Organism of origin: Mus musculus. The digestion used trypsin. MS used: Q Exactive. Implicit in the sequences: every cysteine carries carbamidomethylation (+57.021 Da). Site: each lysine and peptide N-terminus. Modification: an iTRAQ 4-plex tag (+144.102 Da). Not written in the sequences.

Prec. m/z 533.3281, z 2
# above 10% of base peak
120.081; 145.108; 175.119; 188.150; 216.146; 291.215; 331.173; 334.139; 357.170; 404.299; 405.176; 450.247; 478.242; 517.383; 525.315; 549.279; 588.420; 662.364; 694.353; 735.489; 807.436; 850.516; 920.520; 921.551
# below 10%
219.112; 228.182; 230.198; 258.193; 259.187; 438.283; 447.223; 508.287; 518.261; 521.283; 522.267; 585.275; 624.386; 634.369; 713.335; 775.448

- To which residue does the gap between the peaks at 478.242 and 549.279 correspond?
  They sit 71.037 apart, and that matches alanine (A) (residue mass 71.037).

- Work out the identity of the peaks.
  291.215 -> y1; 549.279 -> b4; 404.299 -> y2; 331.173 -> b2; 517.383 -> y3; 478.242 -> b3; 735.489 -> y5; 145.108 -> cleaved tag; 588.420 -> y4; 662.364 -> b5; 850.516 -> y6; 334.139 -> int DFA; 450.247 -> a3; 188.150 -> a1; 120.081 -> immonium F; 216.146 -> b1; 521.283 -> a4; 634.369 -> a5; 775.448 -> b6; 219.112 -> int FA; 447.223 -> int DFAL

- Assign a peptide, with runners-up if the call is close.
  {"ADFALIK": "99%"}

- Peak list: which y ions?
  y1, y2, y3, y4, y5 and y6.